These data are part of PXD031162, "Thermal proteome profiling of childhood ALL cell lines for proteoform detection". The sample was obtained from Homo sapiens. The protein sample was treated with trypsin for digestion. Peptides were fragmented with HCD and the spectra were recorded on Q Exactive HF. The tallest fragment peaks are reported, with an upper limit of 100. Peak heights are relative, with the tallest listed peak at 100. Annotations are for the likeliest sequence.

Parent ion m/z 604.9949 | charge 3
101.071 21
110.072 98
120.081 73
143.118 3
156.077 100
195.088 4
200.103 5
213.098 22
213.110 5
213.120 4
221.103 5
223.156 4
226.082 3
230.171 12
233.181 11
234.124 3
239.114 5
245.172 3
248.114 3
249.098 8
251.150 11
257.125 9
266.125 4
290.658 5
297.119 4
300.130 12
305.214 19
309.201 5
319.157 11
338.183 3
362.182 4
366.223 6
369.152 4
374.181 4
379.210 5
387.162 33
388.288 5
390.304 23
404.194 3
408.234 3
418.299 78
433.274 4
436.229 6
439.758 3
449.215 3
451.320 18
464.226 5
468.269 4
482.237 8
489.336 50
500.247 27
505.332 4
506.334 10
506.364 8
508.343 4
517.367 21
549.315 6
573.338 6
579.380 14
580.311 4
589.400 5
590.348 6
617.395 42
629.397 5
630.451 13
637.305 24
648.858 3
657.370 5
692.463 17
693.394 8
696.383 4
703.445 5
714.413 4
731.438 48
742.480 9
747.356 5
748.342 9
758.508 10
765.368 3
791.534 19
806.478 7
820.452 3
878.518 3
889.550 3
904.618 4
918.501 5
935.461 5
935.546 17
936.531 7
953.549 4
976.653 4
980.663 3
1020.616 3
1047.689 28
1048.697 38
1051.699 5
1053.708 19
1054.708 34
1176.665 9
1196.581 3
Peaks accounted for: 156.077 (y1 +H); 213.098 (y2 +G); 300.130 (y3 +S); 387.162 (y4 +S); 500.247 (y5 +L); 637.305 (y6 +H); 319.157 (y6(2+)); 765.368 (y7 +Q); 935.461 (y9 +GL); 1196.581 (y11 +NF); 418.299 (b1 +[TMTpro]-I); 489.336 (b2 +A); 617.395 (b3 +Q); 731.438 (b4 +N); 1176.665 (b8); 657.370 (b9(2+) +H); 195.088 (y2-18); 369.152 (y4-18); 482.237 (y5-18); 747.356 (y7-18); 748.342 (y7-17); 374.181 (y7-18(2+)); 714.413 (b4-17); 918.501 (b6-17); 648.858 (b9-17(2+)); 820.452 (b13-18(2+)); 390.304 (a1); 589.400 (a3); 703.445 (a4); 200.103 (AQ internal); 223.156 (HL-28 internal); 251.150 (HL internal); 266.125 (QH internal); 338.183 (HLS internal); 379.210 (LQH internal); 436.229 (GLQH internal); 101.071 (imm. Q); 110.072 (imm. H); 120.081 (imm. F); 305.214 (cleaved tag)
Candidate: [TMTpro]-IAQNFGLQHLSSGH
Confidence: high, 99%
Monoisotopic mass: 1811.9603 Da; Precursor mass error: +1.4 ppm; Intensity explained: 62%; Protein: Adenylate kinase 4, mitochondrial (AK4, P27144); Protein's organism: Homo sapiens; Precursor neutral mass: 1811.963 Da